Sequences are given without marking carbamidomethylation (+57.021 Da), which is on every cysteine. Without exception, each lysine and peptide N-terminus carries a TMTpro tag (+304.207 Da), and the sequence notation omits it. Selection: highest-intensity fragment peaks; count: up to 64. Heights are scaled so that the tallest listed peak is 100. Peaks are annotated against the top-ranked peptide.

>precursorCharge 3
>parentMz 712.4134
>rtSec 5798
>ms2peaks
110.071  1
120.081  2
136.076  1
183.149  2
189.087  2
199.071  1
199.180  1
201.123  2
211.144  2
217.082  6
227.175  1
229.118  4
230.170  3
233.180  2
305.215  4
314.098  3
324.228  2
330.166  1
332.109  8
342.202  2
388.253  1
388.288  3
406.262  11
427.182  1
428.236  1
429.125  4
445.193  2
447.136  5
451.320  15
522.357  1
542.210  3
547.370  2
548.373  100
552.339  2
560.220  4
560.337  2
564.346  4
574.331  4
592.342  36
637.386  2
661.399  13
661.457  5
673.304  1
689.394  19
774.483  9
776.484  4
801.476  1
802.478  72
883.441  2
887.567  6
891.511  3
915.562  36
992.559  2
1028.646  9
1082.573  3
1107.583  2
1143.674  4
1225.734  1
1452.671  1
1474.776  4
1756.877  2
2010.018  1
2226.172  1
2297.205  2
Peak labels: internal PL-CO 183.149, internal DT-CO 189.087, internal DT-H2O 199.071, internal LI-CO 199.180, internal LD-CO 201.123, internal PL 211.144, internal DT 217.082, internal LI 227.175, internal LD 229.118, whole tag 305.215, internal DTD-H2O 314.098, internal PLI 324.228, internal LDT 330.166, internal DTD 332.109, internal ILD 342.202, b1 406.262, internal LDTD 445.193, internal DTDD 447.136, y1 451.320, y2 548.373, internal PLILD 552.339, a2 564.346, b2-H2O 574.331, b2 592.342, a3 661.399, y3 661.457, b3 689.394, a4 774.483, y4 776.484, b4 802.478, a5 887.567, y5 891.511, b5 915.562, y6 992.559, b6 1028.646, y7 1107.583, b7 1143.674, b10 1474.776
Putative peptide: TWPLILDTDDLPK
Confidence: 0.99
Monoisotopic mass: 2134.2171 Da | Matched intensity: 89% | Bonds covered: 12 of 12 | Source protein: Disco-interacting protein 2 homolog C (Dip2c, D3ZZB0) | Position in protein: 1167-1179 | Species: Rattus norvegicus

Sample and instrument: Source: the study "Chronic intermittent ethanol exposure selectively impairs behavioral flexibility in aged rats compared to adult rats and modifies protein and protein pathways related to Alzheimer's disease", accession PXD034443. Sample organism: Rattus norvegicus. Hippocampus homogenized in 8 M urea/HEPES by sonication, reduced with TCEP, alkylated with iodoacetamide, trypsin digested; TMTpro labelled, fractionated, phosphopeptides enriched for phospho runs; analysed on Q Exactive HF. Sample conditions: material: hippocampus; time: aged (70 weeks old at start); tmt mix: ethanol gavage and water gavage rats; fraction: 8. The digesting enzyme was trypsin. Recorded on Q Exactive HF.